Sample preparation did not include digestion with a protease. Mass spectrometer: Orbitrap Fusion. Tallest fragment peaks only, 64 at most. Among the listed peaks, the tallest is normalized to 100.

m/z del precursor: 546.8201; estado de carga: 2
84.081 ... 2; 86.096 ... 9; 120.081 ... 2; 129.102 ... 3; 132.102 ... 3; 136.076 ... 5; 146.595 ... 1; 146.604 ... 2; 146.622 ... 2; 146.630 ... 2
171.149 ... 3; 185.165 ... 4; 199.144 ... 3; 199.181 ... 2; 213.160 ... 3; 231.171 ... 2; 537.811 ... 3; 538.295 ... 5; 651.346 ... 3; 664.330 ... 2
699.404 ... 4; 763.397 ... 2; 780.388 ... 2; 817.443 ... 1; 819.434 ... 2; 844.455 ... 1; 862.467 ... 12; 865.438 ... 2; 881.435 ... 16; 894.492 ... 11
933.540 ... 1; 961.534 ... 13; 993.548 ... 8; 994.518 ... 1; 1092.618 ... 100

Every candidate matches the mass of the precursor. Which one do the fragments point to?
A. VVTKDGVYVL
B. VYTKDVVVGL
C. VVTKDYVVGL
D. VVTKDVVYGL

A: VVTKDGVYVL.

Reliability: confident, 99%
Peak assignments:
84.081 imm(K-NH3)
86.096 imm(L/I)
132.102 y1
136.076 imm(Y)
171.149 a2
199.144 b2
231.171 y2
537.811 precursor-H2O^2
699.404 b7
844.455 b8-H2O
862.467 b8
894.492 y8
933.540 a9
961.534 b9
Another precursor seems to contribute: VLTEFTREV (2+), giving b2 213.160, y5 651.346, y6 780.388, y7 881.435, y8 994.518